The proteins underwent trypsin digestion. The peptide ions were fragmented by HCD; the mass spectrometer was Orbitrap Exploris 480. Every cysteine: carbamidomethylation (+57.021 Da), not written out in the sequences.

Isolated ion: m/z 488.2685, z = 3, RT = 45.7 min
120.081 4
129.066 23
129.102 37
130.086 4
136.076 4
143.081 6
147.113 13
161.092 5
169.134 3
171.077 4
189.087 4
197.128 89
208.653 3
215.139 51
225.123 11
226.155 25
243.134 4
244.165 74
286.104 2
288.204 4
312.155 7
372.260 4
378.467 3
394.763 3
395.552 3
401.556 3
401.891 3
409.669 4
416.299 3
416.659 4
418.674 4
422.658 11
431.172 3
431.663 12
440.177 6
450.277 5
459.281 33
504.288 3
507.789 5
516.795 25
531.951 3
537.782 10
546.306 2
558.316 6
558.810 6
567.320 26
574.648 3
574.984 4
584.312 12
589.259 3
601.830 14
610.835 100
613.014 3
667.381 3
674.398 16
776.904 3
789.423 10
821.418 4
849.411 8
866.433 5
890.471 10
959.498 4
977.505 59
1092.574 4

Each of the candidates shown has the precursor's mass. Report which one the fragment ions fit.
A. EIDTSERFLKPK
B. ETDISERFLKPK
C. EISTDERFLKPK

EISTDERFLKPK, listed as C. b and y ions with a match: 8 for A, 6 for B and 10 for C.

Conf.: very strong, 99%
Fragment ions: 147.11: y1+ | 244.17: y2+ | 372.26: y3+ | 394.76: y6++ | 459.28: y7++ | 516.80: y8++ | 567.32: y9++ | 610.84: y10++ | 667.38: y11++ | 243.13: b2+ | 129.10: y1-H2O+ | 130.09: y1-NH3+ | 226.16: y2-H2O+ | 450.28: y7-H2O++ | 507.79: y8-H2O++ | 558.32: y9-H2O++ | 558.81: y9-NH3++ | 601.83: y10-H2O++ | 225.12: b2-H2O+ | 312.16: b3-H2O+ | 215.14: a2+ | 161.09: ST-CO internal | 171.08: ST-H2O internal | 189.09: ST internal | 546.31: ERFL internal | 120.08: imm(F)